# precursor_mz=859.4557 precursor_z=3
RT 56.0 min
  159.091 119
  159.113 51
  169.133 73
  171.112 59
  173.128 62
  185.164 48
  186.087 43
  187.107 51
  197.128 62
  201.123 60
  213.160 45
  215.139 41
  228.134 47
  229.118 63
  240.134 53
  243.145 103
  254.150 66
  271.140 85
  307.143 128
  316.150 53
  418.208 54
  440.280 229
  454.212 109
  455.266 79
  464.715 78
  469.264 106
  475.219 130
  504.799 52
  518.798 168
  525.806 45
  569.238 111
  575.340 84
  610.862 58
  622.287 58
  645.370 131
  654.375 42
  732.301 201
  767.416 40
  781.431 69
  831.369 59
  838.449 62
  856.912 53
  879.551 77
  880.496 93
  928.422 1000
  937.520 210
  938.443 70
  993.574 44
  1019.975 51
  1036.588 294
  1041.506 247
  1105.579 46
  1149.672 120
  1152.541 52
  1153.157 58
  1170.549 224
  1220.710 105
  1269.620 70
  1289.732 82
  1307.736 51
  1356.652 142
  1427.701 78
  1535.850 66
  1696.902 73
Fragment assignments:
307.143  y2
454.212  y3
569.238  y4
732.301  y5
831.369  y6
928.422  y7
464.715  y7 2+
1041.506  y8
1170.549  y9
1269.620  y10
1356.652  y11
767.416  b8
838.449  b9
937.520  b10
469.264  b10 2+
1036.588  b11
518.798  b11 2+
1149.672  b12
575.340  b12 2+
1220.710  b13
610.862  b13 2+
1307.736  b14
654.375  b14 2+
1535.850  b16
1152.541  y9-H2O
1289.732  b14-H2O
645.370  b14-H2O 2+
159.113  SV-CO internal
169.133  PV-CO internal
171.112  AV internal
185.164  VI-CO internal
187.107  SV internal
197.128  PV internal
201.123  VE-CO internal
213.160  VI internal
229.118  VE internal
254.150  VGP internal
316.150  SVE internal
475.219  PVYD internal
622.287  PVYDF internal
Suggested sequence: GVGPTAQRAVVIASVELPVYDFC[Carbamidomethyl]K
Certainty: 99%
Modified residues: carbamidomethylation on C23; Chemical formula: C116H186N30O34S; Mass error: -0.6 ppm; Intensity explained: 74%; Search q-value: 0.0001; Organism: Drosophila melanogaster; Neutral mass: 2575.345 Da; Order not fixed by the main ion series: G1-R8, C23-K24

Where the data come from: Taxon: Drosophila melanogaster. Experimental condition: material: ovary; genotype: transgenic Zucchini-TurboID; treatment: bait: Zucchini-TurboID; extract: streptavidin-enriched biotinylated peptides. enzyme=trypsin. Instrument: Orbitrap Eclipse; fragmentation: HCD.